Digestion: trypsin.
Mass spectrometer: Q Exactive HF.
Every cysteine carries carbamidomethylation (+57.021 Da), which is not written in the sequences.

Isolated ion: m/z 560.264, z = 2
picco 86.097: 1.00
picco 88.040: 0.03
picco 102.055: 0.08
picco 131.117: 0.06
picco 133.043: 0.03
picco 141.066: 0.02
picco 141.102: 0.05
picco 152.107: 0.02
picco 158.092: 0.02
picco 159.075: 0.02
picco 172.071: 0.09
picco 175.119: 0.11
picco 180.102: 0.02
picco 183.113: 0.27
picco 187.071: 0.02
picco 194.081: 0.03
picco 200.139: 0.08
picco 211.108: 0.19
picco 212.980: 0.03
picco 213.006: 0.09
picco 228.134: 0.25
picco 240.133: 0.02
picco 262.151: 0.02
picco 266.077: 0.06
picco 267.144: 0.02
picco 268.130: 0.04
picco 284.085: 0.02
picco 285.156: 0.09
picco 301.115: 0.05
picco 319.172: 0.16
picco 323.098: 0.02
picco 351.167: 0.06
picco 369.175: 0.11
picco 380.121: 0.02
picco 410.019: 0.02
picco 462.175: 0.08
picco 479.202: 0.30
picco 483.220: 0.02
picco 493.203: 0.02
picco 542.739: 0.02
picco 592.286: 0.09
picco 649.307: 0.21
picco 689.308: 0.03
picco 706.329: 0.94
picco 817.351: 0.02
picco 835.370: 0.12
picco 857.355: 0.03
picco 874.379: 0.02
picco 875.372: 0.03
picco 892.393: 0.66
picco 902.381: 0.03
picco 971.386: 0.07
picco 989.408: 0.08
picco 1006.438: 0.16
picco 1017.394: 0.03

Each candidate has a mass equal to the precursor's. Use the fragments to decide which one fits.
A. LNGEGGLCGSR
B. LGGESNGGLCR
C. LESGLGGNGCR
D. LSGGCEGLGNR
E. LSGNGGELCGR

A. Matched b and y ions stand at 12 for A, 4 for B, 2 for C, 2 for D and 2 for E.

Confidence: 99%
Ions assigned:
86.097: imm. L/I
102.055: imm. E
133.043: imm. C(cam)
158.092: y1-NH3
159.075: GE-CO internal
172.071: NG internal
175.119: y1
187.071: GE internal
200.139: a2
211.108: b2-NH3
228.134: b2
262.151: y2
267.144: b3-H2O
268.130: b3-NH3
285.156: b3
301.115: NGE internal
319.172: y3
462.175: y4-NH3
479.202: y4
592.286: y5
649.307: y6
689.308: y7-NH3
706.329: y7
835.370: y8
874.379: y9-H2O
875.372: y9-NH3
892.393: y9
989.408: y10-NH3
1006.438: y10